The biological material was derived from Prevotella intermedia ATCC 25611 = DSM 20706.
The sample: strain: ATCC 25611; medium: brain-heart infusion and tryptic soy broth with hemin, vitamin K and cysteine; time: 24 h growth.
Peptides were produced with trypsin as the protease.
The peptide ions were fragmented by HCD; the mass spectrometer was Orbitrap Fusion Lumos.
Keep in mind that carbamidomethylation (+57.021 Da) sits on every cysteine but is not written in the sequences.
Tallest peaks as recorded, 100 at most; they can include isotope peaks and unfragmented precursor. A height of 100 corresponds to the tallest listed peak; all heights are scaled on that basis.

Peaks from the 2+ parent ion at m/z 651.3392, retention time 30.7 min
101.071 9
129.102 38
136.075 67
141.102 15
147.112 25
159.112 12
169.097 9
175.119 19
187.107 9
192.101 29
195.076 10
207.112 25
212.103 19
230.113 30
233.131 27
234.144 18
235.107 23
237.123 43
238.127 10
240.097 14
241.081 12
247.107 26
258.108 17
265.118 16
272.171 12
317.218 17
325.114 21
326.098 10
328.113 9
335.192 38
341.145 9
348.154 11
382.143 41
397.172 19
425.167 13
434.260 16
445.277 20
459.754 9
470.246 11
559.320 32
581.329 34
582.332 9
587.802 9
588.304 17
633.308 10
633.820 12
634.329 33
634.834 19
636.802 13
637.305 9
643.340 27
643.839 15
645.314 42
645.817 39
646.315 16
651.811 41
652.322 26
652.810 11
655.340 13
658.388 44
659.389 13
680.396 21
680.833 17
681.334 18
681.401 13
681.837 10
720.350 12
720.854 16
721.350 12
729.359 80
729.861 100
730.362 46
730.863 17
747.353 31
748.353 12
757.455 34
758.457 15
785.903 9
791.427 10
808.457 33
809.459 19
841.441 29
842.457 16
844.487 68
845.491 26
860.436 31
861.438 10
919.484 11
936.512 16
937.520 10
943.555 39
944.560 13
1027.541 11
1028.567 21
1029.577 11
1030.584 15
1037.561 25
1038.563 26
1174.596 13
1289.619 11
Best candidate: YTTQQVFVTSK
Match probability: 0.99
Formula: C59H92N14O19 | Mass error: -1.9 ppm | Matched intensity: 25% | Cleavages seen: 9 of 10 | Order not fixed by the main ion series: Y1-T2
Peak labels: 147.112 y1 +K, 234.144 y2 +S, 335.192 y3 +T, 434.260 y4 +V, 581.329 y5 +F, 680.396 y6 +V, 808.457 y7 +Q, 936.512 y8 +Q, 1037.561 y9 +T, 265.118 b2 +YT, 129.102 y1-H2O, 791.427 y7-NH3, 919.484 y8-NH3, 459.754 y8-H2O++, 247.107 b2-H2O, 348.154 b3-H2O, 237.123 a2, 101.071 imm. Q, 136.075 imm. Y, 238.127 a2 13C, 582.332 y5 13C, 681.401 y6 13C, 809.459 y7 13C, 937.520 y8 13C, 1038.563 y9 13C